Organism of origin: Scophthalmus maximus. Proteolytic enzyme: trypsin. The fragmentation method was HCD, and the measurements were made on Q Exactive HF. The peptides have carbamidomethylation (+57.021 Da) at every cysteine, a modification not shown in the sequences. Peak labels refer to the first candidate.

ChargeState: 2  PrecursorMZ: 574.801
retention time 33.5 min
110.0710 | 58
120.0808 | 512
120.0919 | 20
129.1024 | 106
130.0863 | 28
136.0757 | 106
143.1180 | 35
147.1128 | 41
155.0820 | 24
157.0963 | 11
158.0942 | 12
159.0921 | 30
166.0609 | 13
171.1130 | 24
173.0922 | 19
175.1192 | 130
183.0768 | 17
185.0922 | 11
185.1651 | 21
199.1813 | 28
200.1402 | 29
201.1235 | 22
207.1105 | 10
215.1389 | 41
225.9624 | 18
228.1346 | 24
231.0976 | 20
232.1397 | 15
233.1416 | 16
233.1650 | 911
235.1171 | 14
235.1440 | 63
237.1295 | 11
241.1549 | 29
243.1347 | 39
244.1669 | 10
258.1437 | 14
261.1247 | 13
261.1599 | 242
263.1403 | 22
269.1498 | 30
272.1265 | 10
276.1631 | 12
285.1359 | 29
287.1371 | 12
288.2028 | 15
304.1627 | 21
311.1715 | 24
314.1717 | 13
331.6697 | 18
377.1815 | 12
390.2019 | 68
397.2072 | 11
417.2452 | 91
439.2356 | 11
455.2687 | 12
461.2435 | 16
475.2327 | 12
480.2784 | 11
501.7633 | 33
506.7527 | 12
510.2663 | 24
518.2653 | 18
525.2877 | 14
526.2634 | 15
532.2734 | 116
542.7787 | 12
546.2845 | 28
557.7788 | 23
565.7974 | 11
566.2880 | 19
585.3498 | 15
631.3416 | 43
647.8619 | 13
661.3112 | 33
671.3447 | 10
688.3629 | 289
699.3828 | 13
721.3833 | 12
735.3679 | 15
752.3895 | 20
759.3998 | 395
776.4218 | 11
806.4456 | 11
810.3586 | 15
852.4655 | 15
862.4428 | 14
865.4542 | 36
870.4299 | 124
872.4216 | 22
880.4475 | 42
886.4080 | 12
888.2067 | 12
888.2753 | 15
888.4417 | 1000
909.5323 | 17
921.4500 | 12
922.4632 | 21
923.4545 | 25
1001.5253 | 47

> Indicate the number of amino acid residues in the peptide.
It contains 10 residues.

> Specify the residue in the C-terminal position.
Arginine, symbol R.

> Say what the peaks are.
120.0808 (imm(F)) | 129.1024 (GV-CO internal) | 157.0963 (GV internal) | 158.0942 (y1-NH3) | 175.1192 (y1) | 215.1389 (IE-CO internal) | 228.1346 (AGV internal) | 233.1650 (a2) | 243.1347 (IE internal) | 261.1599 (b2) | 272.1265 (GVD internal) | 287.1371 (y2-NH3) | 304.1627 (y2) | 314.1717 (IEA internal) | 390.2019 (b3) | 417.2452 (y3) | 461.2435 (b4) | 518.2653 (b5) | 532.2734 (y4) | 565.7974 (p-H2O++) | 566.2880 (p-NH3++) | 631.3416 (y5) | 688.3629 (y6) | 759.3998 (y7) | 870.4299 (y8-H2O) | 888.4417 (y8) | 1001.5253 (y9)

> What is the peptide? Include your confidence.
1) FIEAGVDLER: 99%

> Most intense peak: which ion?
m/z 888.4417 corresponds to y8, i.e. the last 8 residues (EAGVDLER), charge 1+.